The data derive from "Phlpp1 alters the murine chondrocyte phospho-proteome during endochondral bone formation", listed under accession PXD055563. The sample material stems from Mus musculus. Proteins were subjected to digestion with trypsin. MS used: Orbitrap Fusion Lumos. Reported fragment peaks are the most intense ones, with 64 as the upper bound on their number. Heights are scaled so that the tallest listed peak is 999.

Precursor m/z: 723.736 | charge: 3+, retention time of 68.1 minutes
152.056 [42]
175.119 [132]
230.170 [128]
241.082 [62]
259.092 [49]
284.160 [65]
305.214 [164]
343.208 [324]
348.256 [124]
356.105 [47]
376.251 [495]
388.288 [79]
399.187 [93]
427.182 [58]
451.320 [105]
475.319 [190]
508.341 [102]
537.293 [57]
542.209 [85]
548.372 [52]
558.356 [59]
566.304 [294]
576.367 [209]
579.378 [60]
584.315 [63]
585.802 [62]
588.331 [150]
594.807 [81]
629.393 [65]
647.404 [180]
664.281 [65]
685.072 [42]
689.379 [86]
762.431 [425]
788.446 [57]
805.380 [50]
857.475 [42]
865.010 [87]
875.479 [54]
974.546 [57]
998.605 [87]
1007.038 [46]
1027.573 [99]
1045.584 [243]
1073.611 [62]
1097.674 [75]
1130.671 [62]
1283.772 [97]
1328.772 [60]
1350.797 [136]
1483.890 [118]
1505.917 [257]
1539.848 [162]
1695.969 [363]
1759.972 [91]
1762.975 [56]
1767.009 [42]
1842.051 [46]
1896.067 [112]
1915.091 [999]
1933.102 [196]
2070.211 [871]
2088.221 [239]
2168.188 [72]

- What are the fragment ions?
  [(175.119, "y1"), (343.208, "y3"), (664.281, "y6"), (376.251, "b1"), (588.331, "b3"), (689.379, "b4"), (788.446, "b5"), (875.479, "b6"), (974.546, "b7"), (1073.611, "b8"), (1505.917, "b9"), (566.304, "y6-H3PO4"), (998.605, "y7-H3PO4"), (1097.674, "y8-H3PO4"), (1283.772, "y10-H3PO4"), (1483.890, "y12-H3PO4"), (1695.969, "y14-H3PO4"), (857.475, "b6-H2O"), (865.010, "b12-H3PO4++"), (348.256, "a1"), (305.214, "intact tag")]

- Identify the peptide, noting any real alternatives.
  [TMTpro]-APDTVSVVK[TMTpro]PGS[Phospho]PAR
Match confidence: firm

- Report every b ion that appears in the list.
  b1, b3, b4, b5, b6, b7, b8 and b9.

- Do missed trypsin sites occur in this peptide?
  Missed sites: 0.

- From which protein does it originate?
  RNA exonuclease 1 homolog (Rexo1, Q7TT28), residues 342 to 356.

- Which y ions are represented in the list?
  y1, y3 and y6.